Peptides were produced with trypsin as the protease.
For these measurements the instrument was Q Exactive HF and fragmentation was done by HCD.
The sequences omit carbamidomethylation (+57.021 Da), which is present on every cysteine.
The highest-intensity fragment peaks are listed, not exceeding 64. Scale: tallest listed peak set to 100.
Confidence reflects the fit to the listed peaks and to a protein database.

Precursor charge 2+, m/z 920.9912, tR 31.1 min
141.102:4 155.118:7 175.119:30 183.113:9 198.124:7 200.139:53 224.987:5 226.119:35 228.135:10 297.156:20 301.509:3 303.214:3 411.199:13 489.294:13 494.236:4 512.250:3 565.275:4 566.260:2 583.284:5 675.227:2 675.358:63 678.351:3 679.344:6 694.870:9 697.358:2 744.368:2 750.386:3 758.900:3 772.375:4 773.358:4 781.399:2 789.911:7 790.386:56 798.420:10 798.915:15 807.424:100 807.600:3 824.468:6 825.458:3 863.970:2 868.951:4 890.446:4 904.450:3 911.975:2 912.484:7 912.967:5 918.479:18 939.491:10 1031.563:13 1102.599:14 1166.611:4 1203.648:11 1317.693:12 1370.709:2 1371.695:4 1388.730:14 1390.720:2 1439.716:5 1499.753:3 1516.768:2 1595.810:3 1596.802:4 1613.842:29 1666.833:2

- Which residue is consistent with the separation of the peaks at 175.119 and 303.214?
  The separation is 128.095, consistent with lysine (K) at residue mass 128.095.

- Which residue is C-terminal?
  R = arginine.

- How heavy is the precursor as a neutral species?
  1839.968 Da, where the mass equals 2 times (m/z − 1.00728).

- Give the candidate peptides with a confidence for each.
  NIPQANTALKN[+0.9840]GEWKR
Probability correct: 99%

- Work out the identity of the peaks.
  175.119	y1
303.214	y2
489.294	y3
675.358	y5
790.386	y6
918.479	y7
1031.563	y8
1102.599	y9
1203.648	y10
1317.693	y11
1388.730	y12
694.870	y12^2
758.900	y13^2
1613.842	y14
807.424	y14^2
863.970	y15^2
228.135	b2
1166.611	b11
772.375	y6-H2O
773.358	y6-NH3
1370.709	y12-H2O
1371.695	y12-NH3
1499.753	y13-NH3
750.386	y13-NH3^2
1596.802	y14-NH3
798.420	y14-H2O^2
798.915	y14-NH3^2
200.139	a2
911.975	precursor-H2O^2
912.484	precursor-NH3^2
198.124	internal-PQ-CO
226.119	internal-PQ
297.156	internal-PQA
411.199	internal-PQAN
512.250	internal-PQANT
583.284	internal-PQANTA

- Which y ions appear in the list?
  y1, y2, y3, y5, y6, y7, y8, y9, y10, y11, y12, y13, y14 and y15.

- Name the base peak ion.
  The ion y14^2 gives the peak at m/z 807.424; it corresponds to the last 14 residues (PQANTALKNGEWKR), charge 2+.

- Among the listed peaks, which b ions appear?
  b2 and b11.